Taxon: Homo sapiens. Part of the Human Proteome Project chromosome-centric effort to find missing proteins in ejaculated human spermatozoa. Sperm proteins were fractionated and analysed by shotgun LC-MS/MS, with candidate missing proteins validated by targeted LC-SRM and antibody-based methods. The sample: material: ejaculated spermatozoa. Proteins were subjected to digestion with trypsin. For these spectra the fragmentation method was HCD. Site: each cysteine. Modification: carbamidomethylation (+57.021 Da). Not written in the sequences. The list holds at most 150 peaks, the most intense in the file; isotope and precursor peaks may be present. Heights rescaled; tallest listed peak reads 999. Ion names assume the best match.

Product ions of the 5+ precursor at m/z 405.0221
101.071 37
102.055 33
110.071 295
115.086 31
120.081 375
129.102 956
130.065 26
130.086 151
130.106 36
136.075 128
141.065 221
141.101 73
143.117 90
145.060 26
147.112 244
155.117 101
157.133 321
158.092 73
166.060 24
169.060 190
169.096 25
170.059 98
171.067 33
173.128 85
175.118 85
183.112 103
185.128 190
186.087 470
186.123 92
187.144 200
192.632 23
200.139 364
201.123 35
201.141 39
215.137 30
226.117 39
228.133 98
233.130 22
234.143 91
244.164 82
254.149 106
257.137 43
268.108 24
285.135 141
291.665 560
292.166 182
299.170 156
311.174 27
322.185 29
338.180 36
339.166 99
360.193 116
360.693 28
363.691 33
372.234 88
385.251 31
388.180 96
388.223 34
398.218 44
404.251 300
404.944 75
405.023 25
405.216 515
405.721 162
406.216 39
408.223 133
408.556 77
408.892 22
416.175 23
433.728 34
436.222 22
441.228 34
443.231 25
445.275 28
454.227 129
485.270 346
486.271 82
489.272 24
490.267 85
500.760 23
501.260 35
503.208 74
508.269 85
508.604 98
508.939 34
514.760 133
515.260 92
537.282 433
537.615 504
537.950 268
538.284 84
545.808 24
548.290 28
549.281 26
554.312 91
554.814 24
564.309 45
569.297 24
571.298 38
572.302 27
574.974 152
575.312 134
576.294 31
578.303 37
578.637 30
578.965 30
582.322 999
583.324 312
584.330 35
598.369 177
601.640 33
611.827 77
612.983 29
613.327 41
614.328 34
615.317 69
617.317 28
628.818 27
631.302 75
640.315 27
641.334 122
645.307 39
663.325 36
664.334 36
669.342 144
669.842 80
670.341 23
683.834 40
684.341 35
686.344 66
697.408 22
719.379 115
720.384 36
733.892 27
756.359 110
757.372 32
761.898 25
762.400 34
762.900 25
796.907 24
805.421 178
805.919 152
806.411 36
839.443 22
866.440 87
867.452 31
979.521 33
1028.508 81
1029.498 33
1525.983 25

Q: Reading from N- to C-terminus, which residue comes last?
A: K = lysine.

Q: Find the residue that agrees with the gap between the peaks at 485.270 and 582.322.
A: The gap comes to 97.052. The residue that fits is proline (P), residue mass 97.053.

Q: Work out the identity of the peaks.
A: 110.071 (immonium H) | 120.081 (immonium F) | 129.102 (y1-H2O) | 130.086 (y1-NH3) | 130.106 (y1-H2O M+1) | 145.060 (int SG) | 147.112 (y1) | 157.133 (a2) | 158.092 (int AN-CO) | 173.128 (int IS-CO) | 183.112 (int IS-H2O) | 185.128 (b2) | 186.087 (int AN) | 186.123 (int GK) | 200.139 (int NI-CO) | 201.123 (int IS) | 201.141 (int NI-CO M+1) | 228.133 (int NI) | 244.164 (y2) | 257.137 (int FH-CO) | 285.135 (int FH) | 291.665 (y6++) | 292.166 (y6++ M+1) | 299.170 (b3) | 339.166 (int PPSG) | 360.193 (y7++) | 360.693 (y7++ M+1) | 388.180 (int SGKD) | 388.223 (y4) | 398.218 (int IFH) | 405.023 (precursor^5) | 408.223 (y11+++) | 408.556 (y11+++ M+1) | 408.892 (y11+++ M+2) | 416.175 (int GKDD) | 433.728 (y8++) | 485.270 (y5) | 486.271 (y5 M+1) | 490.267 (y9++) | 508.269 (y14+++) | 508.604 (y14+++ M+1) | 508.939 (y14+++ M+2) | 537.282 (y15+++) | 537.615 (y15+++ M+1) | 537.950 (y15+++ M+2) | 538.284 (y15+++ M+3) | 545.808 (y10-NH3++) | 554.312 (y10++) | 554.814 (y10++ M+1) | 564.309 (y6-H2O) | 574.974 (y16+++) | 575.312 (y16+++ M+1) | 582.322 (y6) | 583.324 (y6 M+1) | 584.330 (y6 M+2) | 611.827 (y11++) | 612.983 (y17+++) | 669.342 (y12++) | 669.842 (y12++ M+1) | 670.341 (y12++ M+2) | 719.379 (y7) | 720.384 (y7 M+1) | 761.898 (y14++) | 762.400 (y14++ M+1) | 762.900 (y14++ M+2) | 796.907 (y15-NH3++) | 805.421 (y15++) | 805.919 (y15++ M+1) | 866.440 (y8) | 979.521 (y9)

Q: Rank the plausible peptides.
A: LANISGKDDKIFHPPSGPK
Certainty: confident